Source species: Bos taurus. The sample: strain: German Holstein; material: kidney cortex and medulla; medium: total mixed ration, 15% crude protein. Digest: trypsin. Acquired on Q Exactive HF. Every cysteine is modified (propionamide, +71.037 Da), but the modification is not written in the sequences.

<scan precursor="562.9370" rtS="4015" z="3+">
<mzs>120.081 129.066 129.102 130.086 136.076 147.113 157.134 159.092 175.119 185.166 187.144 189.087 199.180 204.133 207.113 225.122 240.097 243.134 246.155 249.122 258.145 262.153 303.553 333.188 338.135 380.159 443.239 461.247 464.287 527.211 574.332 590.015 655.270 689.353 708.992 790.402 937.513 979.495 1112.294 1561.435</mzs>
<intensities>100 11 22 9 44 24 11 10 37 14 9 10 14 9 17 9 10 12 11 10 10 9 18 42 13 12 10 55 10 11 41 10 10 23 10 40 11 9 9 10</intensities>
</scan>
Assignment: FSYEQLETDLQASR, very strong
Mods: none; Elemental formula: C73H111N19O27; Theoretical neutral mass: 1685.7897 Da; Intensity explained: 63%; Cleavages seen: 9 of 13; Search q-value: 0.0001; From protein: Golgin B1 (GOLGB1, A0AAA9SMB5); Taxon: Bos taurus; Measured neutral mass: 1685.789 Da; Residues the ladder does not order: F1-E4, L6-E7
Ion assignments:
m/z 175.119: y1
m/z 262.153: y2
m/z 333.188: y3
m/z 461.247: y4
m/z 574.332: y5
m/z 689.353: y6
m/z 790.402: y7
m/z 527.211: b4
m/z 655.270: b5
m/z 443.239: y4-H2O
m/z 380.159: b3-H2O
m/z 207.113: a2
m/z 225.122: int(LE-H2O)
m/z 243.134: int(LE)
m/z 120.081: immonium F
m/z 136.076: immonium Y